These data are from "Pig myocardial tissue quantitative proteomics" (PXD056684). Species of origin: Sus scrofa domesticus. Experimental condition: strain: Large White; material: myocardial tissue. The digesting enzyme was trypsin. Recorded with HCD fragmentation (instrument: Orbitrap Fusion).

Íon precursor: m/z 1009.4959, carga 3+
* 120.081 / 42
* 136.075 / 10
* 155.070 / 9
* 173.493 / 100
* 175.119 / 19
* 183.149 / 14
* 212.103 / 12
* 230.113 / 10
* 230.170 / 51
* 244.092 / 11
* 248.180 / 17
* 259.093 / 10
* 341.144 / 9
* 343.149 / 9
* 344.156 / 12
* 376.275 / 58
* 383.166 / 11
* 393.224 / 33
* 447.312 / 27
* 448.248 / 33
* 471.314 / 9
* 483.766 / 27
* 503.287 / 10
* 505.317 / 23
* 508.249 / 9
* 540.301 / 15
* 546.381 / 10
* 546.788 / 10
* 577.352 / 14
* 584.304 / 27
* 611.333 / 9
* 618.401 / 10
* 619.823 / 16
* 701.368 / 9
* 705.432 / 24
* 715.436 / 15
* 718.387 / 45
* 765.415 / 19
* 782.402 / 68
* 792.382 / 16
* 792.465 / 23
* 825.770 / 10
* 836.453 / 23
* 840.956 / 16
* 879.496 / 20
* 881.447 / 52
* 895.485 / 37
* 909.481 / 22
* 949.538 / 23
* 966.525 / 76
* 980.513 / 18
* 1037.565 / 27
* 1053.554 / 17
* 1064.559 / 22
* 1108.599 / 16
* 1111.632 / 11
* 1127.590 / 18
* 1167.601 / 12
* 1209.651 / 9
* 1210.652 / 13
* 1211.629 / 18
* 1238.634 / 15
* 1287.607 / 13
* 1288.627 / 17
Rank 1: (+229.16)-LC(+57.02)YVALDFENEM(+15.99)SMAAASSSVEK(+229.16) - uncertain, 55%; or (+229.16)-LC(+57.02)YVALDFENEMSM(+15.99)AAASSSVEK(+229.16) - outside chance, 30%
Measured neutral mass: 3025.466 Da
Ion assignments for the leading candidate:
y1: 376.275
whole tag: 230.170
imm(F): 120.081
b5: 836.453
y2: 505.317
b6: 949.538
b7: 1064.559
b4: 765.415
b8: 1211.629
b2: 503.287
imm(Y): 136.075
Probably mixed in: (+229.16)-YFAGNLASGGAAGATSLC(+57.02)FVYPLDFAR/3 at m/z 1009.17, with y1 175.119, y3 393.224, y4 508.249, b2 540.301, y6 718.387, b5 782.402, y7 881.447, b6 895.485, b7 966.525, y8 980.513, b8 1053.554, y9 1127.590, b10 1167.601, b11 1238.634